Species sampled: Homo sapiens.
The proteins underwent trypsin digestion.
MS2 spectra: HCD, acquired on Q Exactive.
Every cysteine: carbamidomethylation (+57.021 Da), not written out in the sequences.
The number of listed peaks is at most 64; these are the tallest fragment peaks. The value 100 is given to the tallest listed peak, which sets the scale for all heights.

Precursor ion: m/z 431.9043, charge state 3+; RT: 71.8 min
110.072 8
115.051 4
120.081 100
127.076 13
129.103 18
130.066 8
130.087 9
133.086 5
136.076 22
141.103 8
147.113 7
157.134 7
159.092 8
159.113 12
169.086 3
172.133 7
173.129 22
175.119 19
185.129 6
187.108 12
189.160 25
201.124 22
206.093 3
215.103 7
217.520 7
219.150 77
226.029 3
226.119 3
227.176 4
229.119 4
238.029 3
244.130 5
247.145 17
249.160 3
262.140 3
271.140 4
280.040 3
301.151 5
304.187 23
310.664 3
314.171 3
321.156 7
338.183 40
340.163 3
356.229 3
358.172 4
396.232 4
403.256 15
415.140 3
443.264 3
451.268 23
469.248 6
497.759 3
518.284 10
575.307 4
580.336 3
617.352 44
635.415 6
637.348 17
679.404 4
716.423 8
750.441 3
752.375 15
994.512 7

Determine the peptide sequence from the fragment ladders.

The precursor sits at m/z 431.9043 with charge 3+, so the neutral mass is 1292.691 Da.

Start at 19.018 (water plus a proton) and follow the y series from the C-terminus:
y1 175.119: +156.101 = R
y2 338.183: +163.064 = Y
y3 451.268: +113.085 = L/I
y4 637.348: +186.080 = W
y5 752.375: +115.027 = D
y? 994.512: +242.137 = a gap, perhaps E + L/I, or K + N
MH+ - last y ion: 299.19 = an unresolved gap

These singly charged ions give only part of the sequence: {299.19}{242.137}DWLYR. Read L as L or I.

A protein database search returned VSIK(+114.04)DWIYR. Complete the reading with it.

299.19 = VSI (calculated 299.185)
242.137 = K(+114.04) (calculated 242.138)
The peptide's calculated mass is 1292.688 Da.

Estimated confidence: 99%
Peak assignments:
- 136.076: imm. Y
- 159.092: imm. W
- 159.113: a2
- 175.119: y1
- 187.108: b2
- 310.664: y4-NH3 2+
- 321.156: y2-NH3
- 338.183: y2
- 443.264: internal SIK(+114.04)
- 451.268: y3
- 497.759: y6 2+
- 637.348: y4
- 752.375: y5
- 994.512: y6